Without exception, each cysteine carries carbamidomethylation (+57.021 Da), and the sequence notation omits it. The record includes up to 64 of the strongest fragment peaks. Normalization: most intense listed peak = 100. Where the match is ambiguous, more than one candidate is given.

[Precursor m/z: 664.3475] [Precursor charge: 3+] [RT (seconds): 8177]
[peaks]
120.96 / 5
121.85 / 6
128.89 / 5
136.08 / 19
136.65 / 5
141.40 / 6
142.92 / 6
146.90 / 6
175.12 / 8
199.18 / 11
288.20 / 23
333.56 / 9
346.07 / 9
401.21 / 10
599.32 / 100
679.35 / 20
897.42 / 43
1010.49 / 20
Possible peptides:
* ELQNVGQIVLSMFEDIR - very likely
Molecular formula: C87H143N23O28S
Theoretical neutral mass: 1990.0194 Da
Explained intensity: 36%
Cleavages seen: 5 of 16
Precursor neutral mass: 1990.021 Da
Peak assignments:
* 175.12 = y1+
* 288.20 = y2+
* 679.35 = y5+
* 897.42 = y7+
* 1010.49 = y8+

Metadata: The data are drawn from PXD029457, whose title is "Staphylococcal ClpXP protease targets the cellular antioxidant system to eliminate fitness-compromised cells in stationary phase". Source organism: Staphylococcus aureus. The peptides result from digestion with trypsin. Mass spectrometer used: Orbitrap Fusion Lumos.